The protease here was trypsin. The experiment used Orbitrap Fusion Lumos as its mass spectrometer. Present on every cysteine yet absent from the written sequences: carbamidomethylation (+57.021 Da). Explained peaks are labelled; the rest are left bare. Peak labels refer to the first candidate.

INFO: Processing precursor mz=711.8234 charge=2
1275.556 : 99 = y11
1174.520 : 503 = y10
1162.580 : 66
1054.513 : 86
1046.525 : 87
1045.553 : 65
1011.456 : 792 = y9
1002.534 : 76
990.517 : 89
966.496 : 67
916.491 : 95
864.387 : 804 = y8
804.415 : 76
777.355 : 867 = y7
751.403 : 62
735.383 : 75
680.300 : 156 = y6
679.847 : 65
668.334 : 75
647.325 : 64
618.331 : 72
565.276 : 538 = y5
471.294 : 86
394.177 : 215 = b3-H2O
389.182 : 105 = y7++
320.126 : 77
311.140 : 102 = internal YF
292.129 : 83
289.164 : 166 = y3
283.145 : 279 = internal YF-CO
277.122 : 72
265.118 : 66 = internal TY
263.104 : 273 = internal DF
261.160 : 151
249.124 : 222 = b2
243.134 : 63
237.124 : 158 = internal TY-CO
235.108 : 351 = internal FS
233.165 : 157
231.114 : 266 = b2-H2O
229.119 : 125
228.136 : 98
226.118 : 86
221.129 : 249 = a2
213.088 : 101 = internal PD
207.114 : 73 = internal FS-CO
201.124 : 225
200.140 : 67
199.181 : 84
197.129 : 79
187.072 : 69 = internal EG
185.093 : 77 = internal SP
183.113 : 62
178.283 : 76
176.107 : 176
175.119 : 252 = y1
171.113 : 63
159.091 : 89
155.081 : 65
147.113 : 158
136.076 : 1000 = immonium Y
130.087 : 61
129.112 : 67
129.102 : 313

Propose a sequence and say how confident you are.
FTYFSPDFEGGR
Assignment confidence: 99%

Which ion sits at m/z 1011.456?
The peak at m/z 1011.456 belongs to y9, i.e. the last 9 residues (FSPDFEGGR), charge 1+.

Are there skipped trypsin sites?
No, none.

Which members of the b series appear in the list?
b2.